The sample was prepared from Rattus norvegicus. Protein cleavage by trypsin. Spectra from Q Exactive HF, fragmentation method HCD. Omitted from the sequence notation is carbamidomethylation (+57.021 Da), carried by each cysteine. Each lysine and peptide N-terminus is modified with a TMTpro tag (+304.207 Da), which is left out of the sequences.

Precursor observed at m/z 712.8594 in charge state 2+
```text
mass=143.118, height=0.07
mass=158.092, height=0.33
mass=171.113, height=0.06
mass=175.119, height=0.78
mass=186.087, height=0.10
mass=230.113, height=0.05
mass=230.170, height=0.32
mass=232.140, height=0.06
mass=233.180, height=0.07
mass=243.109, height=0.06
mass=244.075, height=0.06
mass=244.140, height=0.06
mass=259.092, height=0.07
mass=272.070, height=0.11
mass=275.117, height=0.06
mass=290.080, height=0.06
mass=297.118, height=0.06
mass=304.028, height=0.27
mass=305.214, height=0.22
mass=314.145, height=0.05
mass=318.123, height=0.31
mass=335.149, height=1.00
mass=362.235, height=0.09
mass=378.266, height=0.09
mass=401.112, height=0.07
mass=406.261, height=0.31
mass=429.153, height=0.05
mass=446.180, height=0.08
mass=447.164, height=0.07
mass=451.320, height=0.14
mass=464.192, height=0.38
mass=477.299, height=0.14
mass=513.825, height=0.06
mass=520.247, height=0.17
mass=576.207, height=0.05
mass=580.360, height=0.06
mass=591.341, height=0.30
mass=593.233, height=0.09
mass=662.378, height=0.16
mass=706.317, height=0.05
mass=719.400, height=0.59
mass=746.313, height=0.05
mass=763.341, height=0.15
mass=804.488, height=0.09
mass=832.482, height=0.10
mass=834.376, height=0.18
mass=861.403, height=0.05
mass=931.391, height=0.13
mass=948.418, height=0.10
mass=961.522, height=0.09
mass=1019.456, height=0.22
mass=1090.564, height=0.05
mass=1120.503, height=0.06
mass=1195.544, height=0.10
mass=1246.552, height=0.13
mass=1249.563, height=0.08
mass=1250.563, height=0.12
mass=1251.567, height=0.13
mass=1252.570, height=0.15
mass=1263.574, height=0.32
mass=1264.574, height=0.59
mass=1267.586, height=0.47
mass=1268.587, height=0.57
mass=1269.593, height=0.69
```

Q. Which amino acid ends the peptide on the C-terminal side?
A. R, that is, arginine.

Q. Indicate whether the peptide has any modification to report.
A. No modification to report.

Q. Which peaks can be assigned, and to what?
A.
| m/z | ion |
|---|---|
| 143.118 | internal-GI-CO |
| 158.092 | y_1-NH3 |
| 171.113 | internal-GI |
| 175.119 | y_1 |
| 186.087 | internal-AN |
| 243.109 | internal-NAG |
| 259.092 | internal-EE |
| 272.070 | internal-EC-H2O |
| 290.080 | internal-EC |
| 305.214 | cleaved tag |
| 314.145 | internal-ANAG |
| 318.123 | y_2-NH3 |
| 335.149 | y_2 |
| 378.266 | a_1 |
| 406.261 | b_1 |
| 446.180 | y_3-H2O |
| 447.164 | y_3-NH3 |
| 464.192 | y_3 |
| 477.299 | b_2 |
| 576.207 | y_4-NH3 |
| 591.341 | b_3 |
| 593.233 | y_4 |
| 662.378 | b_4 |
| 706.317 | y_5 |
| 719.400 | b_5 |
| 746.313 | y_6-NH3 |
| 763.341 | y_6 |
| 804.488 | a_6 |
| 832.482 | b_6 |
| 834.376 | y_7 |
| 931.391 | y_8-NH3 |
| 948.418 | y_8 |
| 961.522 | b_7 |
| 1019.456 | y_9 |
| 1090.564 | b_8 |

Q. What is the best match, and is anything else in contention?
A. TANAGIEECR
Posterior probability: 0.99